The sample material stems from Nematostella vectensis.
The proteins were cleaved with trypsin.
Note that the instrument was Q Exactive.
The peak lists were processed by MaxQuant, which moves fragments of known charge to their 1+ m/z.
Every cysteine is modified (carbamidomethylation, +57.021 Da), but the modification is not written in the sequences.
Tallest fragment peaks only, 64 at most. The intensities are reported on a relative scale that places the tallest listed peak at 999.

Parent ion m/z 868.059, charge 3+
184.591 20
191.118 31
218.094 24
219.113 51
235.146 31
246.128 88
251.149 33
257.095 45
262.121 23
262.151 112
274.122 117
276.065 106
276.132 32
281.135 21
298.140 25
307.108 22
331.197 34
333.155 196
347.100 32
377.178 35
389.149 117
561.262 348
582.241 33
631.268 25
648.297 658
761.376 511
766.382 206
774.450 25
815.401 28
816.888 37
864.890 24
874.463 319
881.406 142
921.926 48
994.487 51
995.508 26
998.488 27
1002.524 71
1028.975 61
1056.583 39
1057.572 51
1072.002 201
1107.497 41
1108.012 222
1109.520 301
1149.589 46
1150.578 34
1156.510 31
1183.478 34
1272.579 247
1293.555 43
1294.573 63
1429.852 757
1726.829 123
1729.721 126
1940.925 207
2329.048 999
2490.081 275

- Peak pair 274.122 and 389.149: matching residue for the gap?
  The separation is 115.027, consistent with aspartate (D) at residue mass 115.027.

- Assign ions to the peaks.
  a2 = 246.128, b2 = 274.122, internal CD = 276.065, internal FQ = 276.132, y5++ = 281.135, internal CDA = 347.100, y3 = 377.178, b3 = 389.149, y5 = 561.262, y6-NH3 = 631.268, y6 = 648.297, y7 = 761.376, y8 = 874.463, y9 = 1002.524, y18++ = 1072.002, y10 = 1149.589, y20-NH3++ = 1156.510, b11 = 1293.555, y14 = 1726.829, y16 = 1940.925, y20 = 2329.048

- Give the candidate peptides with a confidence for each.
  ICDASDVDRNFCFQLISPSSDR
Est. probability: 99%

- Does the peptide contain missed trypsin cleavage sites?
  Missed cleavages: 1; C-terminal to R9.

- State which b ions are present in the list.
  b2, b3 and b11.

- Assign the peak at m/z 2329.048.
  Identity of m/z 2329.048: y20 - the last 20 residues (DASDVDRNFCFQLISPSSDR), charge 1+.

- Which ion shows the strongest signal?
  The peak at m/z 2329.048 is y20: the last 20 residues (DASDVDRNFCFQLISPSSDR), charge 1+.